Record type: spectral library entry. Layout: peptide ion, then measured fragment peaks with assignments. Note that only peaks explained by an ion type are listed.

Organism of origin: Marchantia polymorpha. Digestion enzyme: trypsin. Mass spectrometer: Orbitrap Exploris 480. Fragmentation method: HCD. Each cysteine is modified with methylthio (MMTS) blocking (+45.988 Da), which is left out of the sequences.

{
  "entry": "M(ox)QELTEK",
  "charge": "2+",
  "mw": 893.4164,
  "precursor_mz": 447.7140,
  "mz_values": [129.102, 130.086, 147.113, 258.145, 276.101, 276.154, 377.203, 405.143, 415.717, 490.286, 601.314, 619.330, 730.361],
  "intensity_values": [98.0, 59.1, 100.0, 44.3, 32.5, 31.2, 52.4, 28.7, 37.6, 30.0, 27.4, 58.4, 83.5],
  "ion": ["y1-H2O", "y1-NH3", "y1", "y2-H2O", "b2", "y2", "y3", "b3", "precursor-CH4SO(2+)", "y4", "y5-H2O", "y5", "y6-NH3"]
}
ID confidence: almost certain, 99%